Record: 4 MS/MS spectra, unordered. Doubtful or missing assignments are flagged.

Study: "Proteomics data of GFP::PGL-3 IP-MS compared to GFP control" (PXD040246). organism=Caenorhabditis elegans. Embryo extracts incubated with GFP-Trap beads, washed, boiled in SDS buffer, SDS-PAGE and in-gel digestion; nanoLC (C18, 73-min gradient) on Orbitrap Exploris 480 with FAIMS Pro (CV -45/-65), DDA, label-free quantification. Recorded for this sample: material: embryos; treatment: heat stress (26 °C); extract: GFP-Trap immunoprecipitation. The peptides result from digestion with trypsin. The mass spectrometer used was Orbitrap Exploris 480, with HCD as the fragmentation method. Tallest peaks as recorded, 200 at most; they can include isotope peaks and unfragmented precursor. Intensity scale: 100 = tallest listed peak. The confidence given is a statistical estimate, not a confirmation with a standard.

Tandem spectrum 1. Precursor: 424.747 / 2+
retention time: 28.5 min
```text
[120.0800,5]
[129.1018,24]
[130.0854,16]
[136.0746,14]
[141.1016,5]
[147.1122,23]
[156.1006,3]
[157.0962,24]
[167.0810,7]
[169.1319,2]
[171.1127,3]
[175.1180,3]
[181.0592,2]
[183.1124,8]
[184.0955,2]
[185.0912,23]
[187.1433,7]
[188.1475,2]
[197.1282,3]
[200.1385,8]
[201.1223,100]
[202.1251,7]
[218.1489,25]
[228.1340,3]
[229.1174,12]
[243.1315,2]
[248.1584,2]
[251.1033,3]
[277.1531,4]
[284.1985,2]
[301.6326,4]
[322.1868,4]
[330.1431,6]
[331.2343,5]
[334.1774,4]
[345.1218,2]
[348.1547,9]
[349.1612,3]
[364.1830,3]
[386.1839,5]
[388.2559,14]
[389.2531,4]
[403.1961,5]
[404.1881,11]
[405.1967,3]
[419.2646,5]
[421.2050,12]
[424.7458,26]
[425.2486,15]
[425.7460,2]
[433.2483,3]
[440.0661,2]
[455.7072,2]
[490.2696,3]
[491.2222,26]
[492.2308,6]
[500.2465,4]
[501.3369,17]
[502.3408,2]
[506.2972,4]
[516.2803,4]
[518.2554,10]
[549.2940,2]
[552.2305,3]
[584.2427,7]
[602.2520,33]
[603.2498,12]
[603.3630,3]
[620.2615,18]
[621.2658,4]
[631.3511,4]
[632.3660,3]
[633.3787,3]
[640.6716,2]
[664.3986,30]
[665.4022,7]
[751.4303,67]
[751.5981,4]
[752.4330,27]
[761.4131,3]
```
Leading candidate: PSYLGIAK (near certain)
Identified fragments: 129.10 y(1)-18, 130.09 y(1)-17, 136.07 Imm-Y, 147.11 y(1), 157.10 a(2), 167.08 b(2)-18, 171.11 internal LG, 185.09 b(2), 200.14 y(2)-18, 201.12 y(2)-17, 202.13 y(2)-17+i, 218.15 y(2), 251.10 internal SY, 277.15 internal YL, 330.14 b(3)-18, 331.23 y(3), 334.18 internal YLG, 348.15 b(3), 349.16 b(3)+i, 364.18 internal SYL, 388.26 y(4), 421.21 internal SYLG, 424.75 p(2+), 425.25 p(2+)+i, 425.75 p(2+)+2i, 500.25 b(5)-18, 501.34 y(5), 502.34 y(5)+i, 518.26 b(5), 664.40 y(6), 665.40 y(6)+i, 751.43 y(7), 752.43 y(7)+i

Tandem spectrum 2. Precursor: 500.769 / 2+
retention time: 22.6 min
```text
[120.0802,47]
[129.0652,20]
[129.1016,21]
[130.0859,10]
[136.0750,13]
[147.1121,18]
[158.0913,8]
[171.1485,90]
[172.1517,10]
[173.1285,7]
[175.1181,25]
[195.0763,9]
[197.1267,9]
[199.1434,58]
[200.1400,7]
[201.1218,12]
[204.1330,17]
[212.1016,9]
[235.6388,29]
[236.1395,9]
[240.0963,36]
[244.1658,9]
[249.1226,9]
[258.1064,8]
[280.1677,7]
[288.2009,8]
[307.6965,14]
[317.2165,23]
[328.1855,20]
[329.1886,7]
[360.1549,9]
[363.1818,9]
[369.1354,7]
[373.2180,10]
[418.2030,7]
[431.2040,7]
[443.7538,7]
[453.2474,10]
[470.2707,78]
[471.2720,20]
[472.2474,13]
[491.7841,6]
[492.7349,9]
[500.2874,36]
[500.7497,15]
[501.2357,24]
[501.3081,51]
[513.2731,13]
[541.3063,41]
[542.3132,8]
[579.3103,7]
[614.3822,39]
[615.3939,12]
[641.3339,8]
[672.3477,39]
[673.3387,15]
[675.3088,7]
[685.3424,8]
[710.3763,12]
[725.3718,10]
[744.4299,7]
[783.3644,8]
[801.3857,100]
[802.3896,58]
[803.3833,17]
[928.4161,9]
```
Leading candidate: VVEMAPPTR with an M+1 precursor (near certain)
Identified fragments: 158.09 y(1)-17, 171.15 a(2), 172.15 a(2)+i, 175.12 y(1), 199.14 b(2), 235.64 y(4)(2+), 236.14 y(4)(2+)+i, 328.19 b(3), 329.19 b(3)+i, 360.15 internal VEM, 373.22 y(3), 453.25 y(4)-17, 470.27 y(4), 471.27 y(4)+i, 541.31 y(5), 542.31 y(5)+i, 672.35 y(6), 801.39 y(7), 802.39 y(7)+i

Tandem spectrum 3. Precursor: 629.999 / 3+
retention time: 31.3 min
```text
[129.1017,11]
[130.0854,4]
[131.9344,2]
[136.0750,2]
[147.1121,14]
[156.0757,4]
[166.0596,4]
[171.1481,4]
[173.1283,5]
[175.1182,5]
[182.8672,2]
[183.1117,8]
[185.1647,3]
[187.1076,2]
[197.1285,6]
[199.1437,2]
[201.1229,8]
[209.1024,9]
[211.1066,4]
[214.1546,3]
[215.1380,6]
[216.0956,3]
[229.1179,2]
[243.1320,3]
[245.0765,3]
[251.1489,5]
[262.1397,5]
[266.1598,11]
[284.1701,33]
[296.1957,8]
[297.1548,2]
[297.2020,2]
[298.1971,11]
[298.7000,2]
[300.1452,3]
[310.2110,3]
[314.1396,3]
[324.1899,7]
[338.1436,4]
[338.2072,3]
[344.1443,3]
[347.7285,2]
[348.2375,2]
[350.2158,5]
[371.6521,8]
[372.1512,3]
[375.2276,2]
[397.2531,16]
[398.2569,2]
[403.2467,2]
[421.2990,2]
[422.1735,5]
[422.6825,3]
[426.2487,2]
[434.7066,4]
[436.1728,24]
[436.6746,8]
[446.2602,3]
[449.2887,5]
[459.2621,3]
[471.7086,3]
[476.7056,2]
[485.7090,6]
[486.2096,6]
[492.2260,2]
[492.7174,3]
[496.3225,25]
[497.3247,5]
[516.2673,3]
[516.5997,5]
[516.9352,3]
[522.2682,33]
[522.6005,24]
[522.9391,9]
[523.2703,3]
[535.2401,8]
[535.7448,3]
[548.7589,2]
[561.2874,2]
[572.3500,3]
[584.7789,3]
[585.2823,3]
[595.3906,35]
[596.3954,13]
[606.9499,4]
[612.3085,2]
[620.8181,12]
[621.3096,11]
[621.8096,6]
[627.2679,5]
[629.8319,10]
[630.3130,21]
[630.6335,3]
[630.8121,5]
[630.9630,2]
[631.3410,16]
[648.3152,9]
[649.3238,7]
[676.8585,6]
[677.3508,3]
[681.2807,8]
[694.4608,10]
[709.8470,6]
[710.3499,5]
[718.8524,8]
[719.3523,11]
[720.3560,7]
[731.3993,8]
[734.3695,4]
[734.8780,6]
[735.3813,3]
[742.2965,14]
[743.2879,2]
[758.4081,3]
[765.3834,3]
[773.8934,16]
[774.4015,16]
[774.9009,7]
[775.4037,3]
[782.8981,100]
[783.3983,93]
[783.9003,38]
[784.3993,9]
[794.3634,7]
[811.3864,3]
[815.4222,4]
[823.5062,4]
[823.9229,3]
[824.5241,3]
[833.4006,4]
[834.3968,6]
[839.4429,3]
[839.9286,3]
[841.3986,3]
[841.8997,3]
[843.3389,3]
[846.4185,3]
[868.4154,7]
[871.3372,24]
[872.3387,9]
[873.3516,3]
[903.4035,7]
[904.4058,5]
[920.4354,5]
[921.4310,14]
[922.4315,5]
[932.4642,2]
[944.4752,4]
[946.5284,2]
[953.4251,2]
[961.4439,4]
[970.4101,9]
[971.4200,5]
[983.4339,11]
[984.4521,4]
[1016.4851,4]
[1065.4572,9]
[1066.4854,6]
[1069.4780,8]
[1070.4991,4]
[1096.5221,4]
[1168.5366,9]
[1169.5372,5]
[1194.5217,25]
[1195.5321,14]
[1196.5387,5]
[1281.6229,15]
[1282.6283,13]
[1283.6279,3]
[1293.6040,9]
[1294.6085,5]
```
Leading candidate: [Glu->pyro-Glu]-EVIPDREEDEVVVIHK (likely)
Identified fragments: 129.10 y(1)-18, 130.09 y(1)-17, 147.11 y(1), 183.11 a(2), 211.11 b(2), 266.16 y(2)-18, 284.17 y(2), 296.20 a(3), 297.20 a(3)+i, 298.20 y(5)(2+), 298.70 y(5)(2+)+i, 310.21 internal VIP, 324.19 b(3), 344.14 internal DEV, 347.73 y(6)(2+), 350.22 internal VIH, 397.25 y(3), 398.26 y(3)+i, 403.25 y(7)-18(2+), 496.32 y(4), 497.32 y(4)+i, 522.27 y(13)(3+), 522.60 y(13)(3+)+i, 522.94 y(13)(3+)+2i, 523.27 y(13)(3+)+3i, 595.39 y(5), 596.40 y(5)+i, 627.27 internal PDREE, 676.86 y(11)(2+), 694.46 y(6), 734.37 y(12)(2+), 734.88 y(12)(2+)+i, 735.38 y(12)(2+)+2i, 742.30 internal PDREED, 773.89 y(13)-18(2+), 774.40 y(13)-18(2+)+i, 774.90 y(13)-18(2+)+2i, 775.40 y(13)-18(2+)+3i, 782.90 y(13)(2+), 783.40 y(13)(2+)+i, 783.90 y(13)(2+)+2i, 784.40 y(13)(2+)+3i, 823.51 y(7), 839.44 y(14)(2+), 1194.52 b(10), 1195.53 b(10)+i, 1196.54 b(10)+2i

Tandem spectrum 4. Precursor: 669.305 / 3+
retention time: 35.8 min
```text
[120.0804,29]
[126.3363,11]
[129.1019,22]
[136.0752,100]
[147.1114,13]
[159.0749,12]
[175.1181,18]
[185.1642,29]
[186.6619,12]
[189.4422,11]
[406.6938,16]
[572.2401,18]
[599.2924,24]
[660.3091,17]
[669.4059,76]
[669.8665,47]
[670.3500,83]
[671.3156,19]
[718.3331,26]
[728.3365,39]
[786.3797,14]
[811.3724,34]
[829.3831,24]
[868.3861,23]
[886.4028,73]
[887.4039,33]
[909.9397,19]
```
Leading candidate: VLAHC[Trioxidation]VGTYQGTEFYNR (long shot)
Identified fragments: 120.08 Imm-F, 136.08 Imm-Y, 159.07 internal GT, 175.12 y(1), 185.16 a(2), 599.29 y(4), 671.32 b(6), 728.34 b(7), 811.37 b(8)-18, 829.38 b(8), 868.39 y(7)-18, 886.40 y(7), 887.40 y(7)+i